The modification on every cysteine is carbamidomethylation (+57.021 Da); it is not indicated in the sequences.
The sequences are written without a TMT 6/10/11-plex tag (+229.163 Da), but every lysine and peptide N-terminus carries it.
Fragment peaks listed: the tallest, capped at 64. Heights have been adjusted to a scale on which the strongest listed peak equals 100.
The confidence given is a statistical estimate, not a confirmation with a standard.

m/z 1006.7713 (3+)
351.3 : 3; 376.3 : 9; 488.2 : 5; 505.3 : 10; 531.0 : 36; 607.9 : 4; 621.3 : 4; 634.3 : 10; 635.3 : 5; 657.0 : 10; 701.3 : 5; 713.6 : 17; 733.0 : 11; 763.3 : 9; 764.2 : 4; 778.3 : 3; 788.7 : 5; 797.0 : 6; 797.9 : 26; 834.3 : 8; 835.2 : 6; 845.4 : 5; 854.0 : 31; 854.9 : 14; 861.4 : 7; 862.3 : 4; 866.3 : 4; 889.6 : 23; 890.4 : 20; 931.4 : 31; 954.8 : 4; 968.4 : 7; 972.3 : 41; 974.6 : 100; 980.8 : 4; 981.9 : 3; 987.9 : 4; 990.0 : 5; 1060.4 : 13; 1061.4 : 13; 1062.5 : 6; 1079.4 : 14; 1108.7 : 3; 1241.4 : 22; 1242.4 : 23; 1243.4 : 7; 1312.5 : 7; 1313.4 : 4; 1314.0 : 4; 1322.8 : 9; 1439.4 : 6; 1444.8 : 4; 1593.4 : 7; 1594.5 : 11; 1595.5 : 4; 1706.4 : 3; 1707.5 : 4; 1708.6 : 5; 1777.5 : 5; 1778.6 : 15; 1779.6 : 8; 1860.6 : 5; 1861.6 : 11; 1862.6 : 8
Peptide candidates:
1. GSNPFEDEDDEELAT[+79.9663]PEAEEEK	99%
Modified residues: phosphorylation on T15 | Molecular formula: C118[13C]8H191N26[15N]2O55P | Mass error: -1.2 ppm | Backbone bonds with an ion: 13 of 21 | Source protein: Exocyst complex component 8 (Exoc8, Q6PGF7) | Position in protein: 299-320 | Organism: Mus musculus | Measured neutral mass: 3017.292 Da | Residues whose order the peaks leave open: G1-S2, P4-E6, D7-E11, P16-E17
Assigned peaks:
974.6,precursor-H3PO4³⁺
531.0,y7²⁺
854.0,b13²⁺
931.4,b15-H3PO4²⁺
889.6,b14²⁺
1241.4,y8
713.6,y10²⁺
1079.4,y16²⁺ or b18-H3PO4²⁺
1060.4,y7
733.0,b11²⁺
634.3,y3
505.3,y2
657.0,y9²⁺
763.3,y4
376.3,y1
1322.8,y20²⁺
834.3,y5
1593.4,b12
861.4,b6
1312.5,y9
488.2,b3
1860.6,b15-H3PO4
635.3,y3 M+1
764.2,y4 M+1
607.9,y9-H3PO4²⁺
862.3,b6 M+1
1313.4,y9 M+1
621.3,y8²⁺
778.3,y11²⁺

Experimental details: The sample under study is from Mus musculus. Proteins were proteolysed with trypsin. Peptide fragmentation: CID. MS2 resolution: low (0.5 m/z tolerance).